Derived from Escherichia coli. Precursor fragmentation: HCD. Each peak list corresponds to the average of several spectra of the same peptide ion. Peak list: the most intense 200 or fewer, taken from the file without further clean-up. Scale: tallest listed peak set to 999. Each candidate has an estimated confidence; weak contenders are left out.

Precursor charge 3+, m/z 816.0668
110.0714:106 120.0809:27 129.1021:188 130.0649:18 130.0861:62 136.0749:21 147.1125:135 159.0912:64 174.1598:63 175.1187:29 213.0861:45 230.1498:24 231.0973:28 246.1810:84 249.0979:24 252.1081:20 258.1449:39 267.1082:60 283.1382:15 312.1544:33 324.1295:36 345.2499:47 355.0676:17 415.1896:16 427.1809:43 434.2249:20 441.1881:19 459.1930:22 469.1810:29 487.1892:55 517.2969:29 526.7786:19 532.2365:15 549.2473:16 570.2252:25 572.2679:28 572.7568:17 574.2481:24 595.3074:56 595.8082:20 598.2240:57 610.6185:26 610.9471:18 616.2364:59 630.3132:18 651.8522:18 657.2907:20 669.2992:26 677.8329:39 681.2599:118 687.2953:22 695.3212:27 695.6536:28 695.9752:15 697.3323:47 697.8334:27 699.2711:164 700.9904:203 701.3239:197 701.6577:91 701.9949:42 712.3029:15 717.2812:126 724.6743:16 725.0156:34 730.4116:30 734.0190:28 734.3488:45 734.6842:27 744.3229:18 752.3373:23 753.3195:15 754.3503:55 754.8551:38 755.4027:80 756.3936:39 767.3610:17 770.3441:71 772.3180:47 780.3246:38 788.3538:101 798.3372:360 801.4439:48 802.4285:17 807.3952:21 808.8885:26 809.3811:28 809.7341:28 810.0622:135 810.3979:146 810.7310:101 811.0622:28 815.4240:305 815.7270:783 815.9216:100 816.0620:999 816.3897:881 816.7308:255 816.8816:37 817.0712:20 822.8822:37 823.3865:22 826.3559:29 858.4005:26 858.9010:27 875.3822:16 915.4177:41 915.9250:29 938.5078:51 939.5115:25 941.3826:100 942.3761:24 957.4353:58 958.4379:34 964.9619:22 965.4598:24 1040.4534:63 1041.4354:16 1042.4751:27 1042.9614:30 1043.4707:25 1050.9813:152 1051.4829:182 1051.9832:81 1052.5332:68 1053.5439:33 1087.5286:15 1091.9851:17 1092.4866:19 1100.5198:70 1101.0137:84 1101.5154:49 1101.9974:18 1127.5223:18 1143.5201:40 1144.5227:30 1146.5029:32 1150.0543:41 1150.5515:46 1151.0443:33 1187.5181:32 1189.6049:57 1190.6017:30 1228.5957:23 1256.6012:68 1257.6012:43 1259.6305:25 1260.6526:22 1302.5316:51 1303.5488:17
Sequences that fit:
* REEGGQVSN[Deamidated]WLHNHANVGDVVK (prob. 0.60)
* REEGGQVSNWLHN[Deamidated]HANVGDVVK (prob. 0.25)
* REEGGQVSNWLHNHAN[Deamidated]VGDVVK (prob. 0.15)
The fragments leave the site open.
Taxon: Escherichia coli
Labelled peaks (best match): 110.0714 is immonium H; 129.1021 is y1-H2O+; 130.0861 is y1-NH3+; 147.1125 is y1+; 159.0912 is immonium W; 246.1810 is y2+; 345.2499 is y3+; 415.1896 is b3+; 517.2969 is y5+; 526.7786 is y10++; 572.7568 is b10++; 595.3074 is y11++; 595.8082 is y11++ isotope; 651.8522 is y12++; 657.2907 is b6+; 730.4116 is y7+; 801.4439 is y8+; 810.0622 is p-H2O+++; 810.3979 is p-H2O+++ isotope; 810.7310 is p-H2O+++ 2nd isotope; 811.0622 is p-H2O+++ 3rd isotope; 816.0620 is p+++; 816.3897 is p+++ isotope; 816.7308 is p+++ 2nd isotope; 817.0712 is p+++ 3rd isotope; 826.3559 is b8-NH3+; 938.5078 is y9+; 939.5115 is y9+ isotope; 941.3826 is b9-NH3+; 942.3761 is b9-NH3+ isotope; 1042.4751 is b19-H2O++; 1042.9614 is b19-NH3++; 1043.4707 is b19-NH3++ isotope; 1052.5332 is y10+; 1053.5439 is y10+ isotope; 1189.6049 is y11+; 1190.6017 is y11+ isotope